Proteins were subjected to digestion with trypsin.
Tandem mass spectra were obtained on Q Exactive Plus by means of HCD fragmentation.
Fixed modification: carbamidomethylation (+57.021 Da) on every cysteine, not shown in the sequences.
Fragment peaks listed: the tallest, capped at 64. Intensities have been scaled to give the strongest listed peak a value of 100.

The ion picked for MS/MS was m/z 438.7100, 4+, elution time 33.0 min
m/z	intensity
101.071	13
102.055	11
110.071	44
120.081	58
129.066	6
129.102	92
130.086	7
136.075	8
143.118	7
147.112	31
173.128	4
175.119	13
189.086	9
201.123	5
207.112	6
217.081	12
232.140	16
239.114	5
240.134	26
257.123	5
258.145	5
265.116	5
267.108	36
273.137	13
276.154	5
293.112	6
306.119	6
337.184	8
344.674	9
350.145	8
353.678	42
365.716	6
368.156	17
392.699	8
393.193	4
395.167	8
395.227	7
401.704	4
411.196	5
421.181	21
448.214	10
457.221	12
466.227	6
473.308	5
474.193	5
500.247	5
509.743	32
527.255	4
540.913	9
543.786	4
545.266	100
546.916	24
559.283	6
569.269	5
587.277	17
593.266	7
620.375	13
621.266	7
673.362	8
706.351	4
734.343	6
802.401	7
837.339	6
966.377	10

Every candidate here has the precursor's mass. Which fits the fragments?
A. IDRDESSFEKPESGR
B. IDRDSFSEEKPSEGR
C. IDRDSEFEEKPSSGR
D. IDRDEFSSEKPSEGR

B
Count the b and y ions that match: 11 for A, 16 for B, 5 for C and 11 for D.

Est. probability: 0.99
Identified fragments: 102.055 is E immonium | 120.081 is F immonium | 175.119 is y1 | 189.086 is SE-CO internal | 201.123 is a2 | 217.081 is SE internal | 232.140 is y2 | 240.134 is EK-H2O internal | 258.145 is EK internal | 273.137 is y5++ | 337.184 is y6++ | 392.699 is y7-H2O++ | 393.193 is y7-NH3++ | 401.704 is y7++ | 411.196 is b7++ | 448.214 is y4 | 457.221 is y8-H2O++ | 466.227 is y8++ | 474.193 is DRDS internal | 500.247 is b4 | 509.743 is y9++ | 527.255 is y5-H2O | 545.266 is y5 | 546.916 is y14+++ | 559.283 is a5 | 569.269 is b5-H2O | 587.277 is b5 | 673.362 is y6 | 706.351 is a6 | 734.343 is b6 | 802.401 is y7